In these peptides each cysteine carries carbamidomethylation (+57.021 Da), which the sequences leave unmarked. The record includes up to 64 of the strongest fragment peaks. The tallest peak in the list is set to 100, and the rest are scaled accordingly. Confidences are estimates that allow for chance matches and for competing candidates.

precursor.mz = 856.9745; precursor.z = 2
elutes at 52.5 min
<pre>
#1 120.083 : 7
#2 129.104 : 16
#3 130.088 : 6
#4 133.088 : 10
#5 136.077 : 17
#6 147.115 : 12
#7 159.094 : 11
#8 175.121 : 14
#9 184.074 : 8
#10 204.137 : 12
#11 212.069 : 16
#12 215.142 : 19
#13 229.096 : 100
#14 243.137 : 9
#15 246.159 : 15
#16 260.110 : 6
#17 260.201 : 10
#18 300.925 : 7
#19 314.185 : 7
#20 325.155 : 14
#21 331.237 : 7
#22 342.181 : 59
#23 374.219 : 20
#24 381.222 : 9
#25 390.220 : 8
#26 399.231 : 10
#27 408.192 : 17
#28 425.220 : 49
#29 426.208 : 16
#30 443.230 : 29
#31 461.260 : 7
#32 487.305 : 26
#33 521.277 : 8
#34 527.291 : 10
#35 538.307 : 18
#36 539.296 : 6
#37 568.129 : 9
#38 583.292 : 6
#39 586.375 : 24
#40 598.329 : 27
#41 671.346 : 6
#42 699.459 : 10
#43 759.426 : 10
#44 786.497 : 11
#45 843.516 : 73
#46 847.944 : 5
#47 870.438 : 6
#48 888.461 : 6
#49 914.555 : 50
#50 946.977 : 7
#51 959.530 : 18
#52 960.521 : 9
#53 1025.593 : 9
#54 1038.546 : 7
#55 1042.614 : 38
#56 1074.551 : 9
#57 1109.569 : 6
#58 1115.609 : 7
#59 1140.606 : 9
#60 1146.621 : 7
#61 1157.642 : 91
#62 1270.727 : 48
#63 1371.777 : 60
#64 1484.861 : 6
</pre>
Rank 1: NNLTIDQAGSIVLQAR [good, 90%]
Mods: none | Elemental formula: C72H125N23O25 | Calculated monoisotopic mass: 1711.9217 Da | Explained intensity: 72% | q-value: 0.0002 | Observed mass: 1711.934 Da | Order not fixed by the main ion series: none
Marked peaks:
| m/z | ion |
|---|---|
| 175.121 | y1 +R |
| 246.159 | y2 +A |
| 374.219 | y3 +Q |
| 487.305 | y4 +L |
| 586.375 | y5 +V |
| 699.459 | y6 +I |
| 786.497 | y7 +S |
| 843.516 | y8 +G |
| 914.555 | y9 +A |
| 1042.614 | y10 +Q |
| 1157.642 | y11 +D |
| 1270.727 | y12 +I |
| 1371.777 | y13 +T |
| 1484.861 | y14 +L |
| 229.096 | b2 +NN |
| 342.181 | b3 +L |
| 443.230 | b4 +T |
| 671.346 | b6 +ID |
| 870.438 | b8 +QA |
| 1025.593 | y10-NH3 |
| 1140.606 | y11-NH3 |
| 212.069 | b2-NH3 |
| 325.155 | b3-NH3 |
| 425.220 | b4-H2O |
| 426.208 | b4-NH3 |
| 538.307 | b5-H2O |
| 1109.569 | b11-H2O |
| 314.185 | a3 |
| 215.142 | internal LT |

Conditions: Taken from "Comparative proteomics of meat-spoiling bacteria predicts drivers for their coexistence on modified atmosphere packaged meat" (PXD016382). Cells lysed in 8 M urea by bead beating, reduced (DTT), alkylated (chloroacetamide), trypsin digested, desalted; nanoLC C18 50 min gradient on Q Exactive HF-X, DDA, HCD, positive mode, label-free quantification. Recorded for this sample: material: bacterial cells; medium: meat simulation medium; time: exponential growth phase. The proteins were cleaved with trypsin. Instrument = Q Exactive HF-X; fragmentation = HCD.